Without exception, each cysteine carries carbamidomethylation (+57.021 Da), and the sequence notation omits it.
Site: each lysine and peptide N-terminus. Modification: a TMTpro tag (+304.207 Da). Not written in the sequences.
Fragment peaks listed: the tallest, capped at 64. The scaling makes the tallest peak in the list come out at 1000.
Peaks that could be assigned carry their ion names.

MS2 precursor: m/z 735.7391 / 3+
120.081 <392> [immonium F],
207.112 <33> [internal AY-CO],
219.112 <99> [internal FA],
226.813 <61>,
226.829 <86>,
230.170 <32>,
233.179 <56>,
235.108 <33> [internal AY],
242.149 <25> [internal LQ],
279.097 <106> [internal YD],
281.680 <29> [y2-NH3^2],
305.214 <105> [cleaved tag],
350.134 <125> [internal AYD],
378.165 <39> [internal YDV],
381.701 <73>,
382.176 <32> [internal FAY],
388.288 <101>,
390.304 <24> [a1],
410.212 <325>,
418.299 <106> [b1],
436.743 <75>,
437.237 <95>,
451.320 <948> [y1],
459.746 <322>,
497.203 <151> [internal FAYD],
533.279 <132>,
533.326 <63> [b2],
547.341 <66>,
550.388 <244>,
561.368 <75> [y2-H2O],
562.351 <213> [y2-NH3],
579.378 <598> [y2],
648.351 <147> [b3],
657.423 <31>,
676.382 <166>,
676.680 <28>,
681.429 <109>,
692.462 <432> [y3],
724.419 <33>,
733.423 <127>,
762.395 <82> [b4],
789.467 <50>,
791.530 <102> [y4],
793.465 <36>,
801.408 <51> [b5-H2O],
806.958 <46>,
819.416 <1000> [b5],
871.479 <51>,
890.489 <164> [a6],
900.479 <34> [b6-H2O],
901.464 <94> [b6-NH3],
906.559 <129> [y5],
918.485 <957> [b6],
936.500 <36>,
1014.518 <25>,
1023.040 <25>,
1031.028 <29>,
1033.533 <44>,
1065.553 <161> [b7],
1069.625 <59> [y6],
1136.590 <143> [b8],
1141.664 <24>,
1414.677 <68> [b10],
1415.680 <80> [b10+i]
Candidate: IDDNGVFAYDVLQK, 99%
Modified residues: only the fixed ones
Elemental formula: C88[13C]14H159N19[15N]4O30
Precursor mass error: -0.9 ppm
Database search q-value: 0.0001
Protein: Outer membrane protein assembly factor BamA (Bd1493, Q6MMX9)
Position in protein: 316-329
Protein's organism: Bdellovibrio bacteriovorus
Residues whose order the peaks leave open: none
Looks chimeric with: EIELEDKFENM[+15.9949]GAQMVK [z=4] - b2 547.341, y2 550.388, b3 676.382, y3 681.429, b4 789.467, b6 1033.533

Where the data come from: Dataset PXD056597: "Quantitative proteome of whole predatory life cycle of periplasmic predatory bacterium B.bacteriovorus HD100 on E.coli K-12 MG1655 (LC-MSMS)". Biological source: Bdellovibrio bacteriovorus HD100. The sample: strain: HD100 and K-12 MG1655; material: cell pellet; genotype: wild type; medium: Ca/HEPES buffer. Protease for the digest: trypsin. The instrument used was Orbitrap Fusion Lumos.